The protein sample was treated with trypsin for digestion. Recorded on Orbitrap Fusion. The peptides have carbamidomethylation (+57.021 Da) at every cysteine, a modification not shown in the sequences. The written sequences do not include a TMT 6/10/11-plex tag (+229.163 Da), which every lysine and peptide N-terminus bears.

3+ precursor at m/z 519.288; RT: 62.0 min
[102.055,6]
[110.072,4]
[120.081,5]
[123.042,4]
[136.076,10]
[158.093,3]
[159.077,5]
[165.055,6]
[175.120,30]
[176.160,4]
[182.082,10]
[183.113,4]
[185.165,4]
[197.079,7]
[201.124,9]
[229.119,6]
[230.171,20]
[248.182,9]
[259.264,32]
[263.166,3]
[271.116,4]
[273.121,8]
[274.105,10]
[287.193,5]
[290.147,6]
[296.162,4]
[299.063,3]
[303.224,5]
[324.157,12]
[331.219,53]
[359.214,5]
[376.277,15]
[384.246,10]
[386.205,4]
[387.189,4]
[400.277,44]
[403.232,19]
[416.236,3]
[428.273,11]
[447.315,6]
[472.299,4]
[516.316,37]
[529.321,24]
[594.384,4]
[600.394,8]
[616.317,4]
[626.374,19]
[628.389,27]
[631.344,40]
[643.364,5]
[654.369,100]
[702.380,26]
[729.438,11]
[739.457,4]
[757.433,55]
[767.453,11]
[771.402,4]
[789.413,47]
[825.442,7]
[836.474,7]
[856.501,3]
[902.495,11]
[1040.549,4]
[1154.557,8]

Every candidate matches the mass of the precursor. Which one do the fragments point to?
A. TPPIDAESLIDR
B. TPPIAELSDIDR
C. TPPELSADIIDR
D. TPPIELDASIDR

Option C, TPPELSADIIDR. Tally of matched b and y ions: 7 for A, 5 for B, 13 for C and 7 for D.

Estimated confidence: firm
Fragment assignments:
mz,ion
102.055,Imm-E
158.093,y1-NH3
159.077,SA internal
175.120,y1
183.113,LS-H2O internal
201.124,LS internal
229.119,DI internal
230.171,cleaved tag
273.121,y2-NH3
274.105,SAD internal
290.147,y2
303.224,a1
324.157,PPE internal
331.219,b1
386.205,y3-NH3
387.189,LSAD internal
400.277,a2
403.232,y3
428.273,b2
516.316,y4
626.374,a4
631.344,y5
654.369,b4
702.380,y6
739.457,a5
767.453,b5
771.402,y7-H2O
789.413,y7
836.474,b6-H2O
902.495,y8
1040.549,b8